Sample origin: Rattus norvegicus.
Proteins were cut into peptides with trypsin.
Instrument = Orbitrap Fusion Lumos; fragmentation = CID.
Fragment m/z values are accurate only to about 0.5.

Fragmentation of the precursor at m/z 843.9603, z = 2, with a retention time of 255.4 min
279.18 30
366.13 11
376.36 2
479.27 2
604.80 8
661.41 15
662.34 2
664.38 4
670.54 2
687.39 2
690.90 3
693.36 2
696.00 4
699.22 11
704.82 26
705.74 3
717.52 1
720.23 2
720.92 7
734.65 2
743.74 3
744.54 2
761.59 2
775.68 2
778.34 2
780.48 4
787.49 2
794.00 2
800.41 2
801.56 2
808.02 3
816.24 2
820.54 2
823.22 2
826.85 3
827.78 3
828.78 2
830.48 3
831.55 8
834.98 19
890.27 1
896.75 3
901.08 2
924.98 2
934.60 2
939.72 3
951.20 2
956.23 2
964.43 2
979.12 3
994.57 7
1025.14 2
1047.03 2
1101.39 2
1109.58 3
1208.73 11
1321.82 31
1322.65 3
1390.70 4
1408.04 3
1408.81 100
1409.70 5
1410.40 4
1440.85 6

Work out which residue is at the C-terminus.
Tyrosine, written Y.

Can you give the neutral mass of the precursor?
Applying (m/z − 1.00728) × 2 yields 1685.906 Da.

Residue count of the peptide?
The peptide has 12 residues.

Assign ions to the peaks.
279.18 -> y2, 366.13 -> y3, 479.27 -> y4, 693.36 -> y6, 831.55 -> b5, 994.57 -> b6, 1109.58 -> b7, 1208.73 -> b8, 1321.82 -> b9, 1408.81 -> b10, 1390.70 -> b10-H2O, 834.98 -> precursor-H2O++, 1322.65 -> b9 13C, 1409.70 -> b10 13C

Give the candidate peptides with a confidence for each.
1. (tmt)-VLELFYDVLSPY (very strong, 99%)

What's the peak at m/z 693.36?
m/z 693.36 = y6; the last 6 residues (DVLSPY), charge 1+.

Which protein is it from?
Glutathione S-transferase kappa 1 (Gstk1, P24473), residues 7 to 18.